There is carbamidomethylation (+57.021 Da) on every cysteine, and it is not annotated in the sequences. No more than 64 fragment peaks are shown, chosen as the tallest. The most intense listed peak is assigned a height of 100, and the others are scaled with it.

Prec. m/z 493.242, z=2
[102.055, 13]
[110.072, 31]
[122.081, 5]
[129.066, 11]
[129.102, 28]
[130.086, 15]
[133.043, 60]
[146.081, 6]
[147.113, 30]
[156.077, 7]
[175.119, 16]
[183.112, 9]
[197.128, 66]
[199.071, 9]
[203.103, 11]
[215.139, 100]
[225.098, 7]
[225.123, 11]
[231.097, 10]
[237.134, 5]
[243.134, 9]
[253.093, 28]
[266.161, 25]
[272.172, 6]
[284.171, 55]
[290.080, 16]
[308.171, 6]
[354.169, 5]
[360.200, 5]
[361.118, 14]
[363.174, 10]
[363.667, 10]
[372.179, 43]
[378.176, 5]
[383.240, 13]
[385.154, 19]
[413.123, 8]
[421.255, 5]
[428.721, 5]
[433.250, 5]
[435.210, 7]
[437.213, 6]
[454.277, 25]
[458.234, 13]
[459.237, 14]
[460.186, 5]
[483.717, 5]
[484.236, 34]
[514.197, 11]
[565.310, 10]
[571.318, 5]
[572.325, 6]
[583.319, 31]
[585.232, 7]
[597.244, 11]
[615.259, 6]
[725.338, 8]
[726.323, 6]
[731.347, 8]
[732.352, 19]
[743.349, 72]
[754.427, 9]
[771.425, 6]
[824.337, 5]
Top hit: EICEAVHK
Probability correct: 0.99
Alternatives: none
Modified residues: only the fixed ones; Matched intensity: 68%; Protein: aldehyde dehydrogenase (NAD(+)) (AXG93_4697s1420, A0A176VR80); Position in protein: 216-223; Protein's organism: Marchantia polymorpha; Measured neutral mass: 984.469 Da; Residues whose order the peaks leave open: none
Marked peaks: y1 = 147.113; y2 = 284.171; y3 = 383.240; y4 = 454.277; y5 = 583.319; y6 = 743.349; y6++ = 372.179; y7++ = 428.721; b2 = 243.134; y1-H2O = 129.102; y1-NH3 = 130.086; y2-H2O = 266.161; y5-H2O = 565.310; y6-H2O = 725.338; y6-NH3 = 726.323; y6-H2O++ = 363.174; y6-NH3++ = 363.667; b2-H2O = 225.123; b3-H2O = 385.154; b4-H2O = 514.197; b5-H2O = 585.232; a1 = 102.055; a2 = 215.139; parent-H2O++ = 484.236; int. VH = 237.134; int. CE = 290.080; int. AVH = 308.171; int. CEA = 361.118; int. EAVH = 437.213; int. CEAV = 460.186; H immonium = 110.072; C(cam) immonium = 133.043

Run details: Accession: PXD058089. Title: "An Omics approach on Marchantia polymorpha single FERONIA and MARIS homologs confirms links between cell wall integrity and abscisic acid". The sample comes from Marchantia polymorpha. Experimental condition: run type: fraction series; material: thallus with rhizoids; pooled conditions: Tak-1, Tak-2, Mpfer-1, Mpmri-1; extract: strong cation exchange fractionation; fraction: SCX fraction 6. Peptides were generated by digestion with trypsin. Acquisition details: instrument Q Exactive Plus, fragmentation HCD.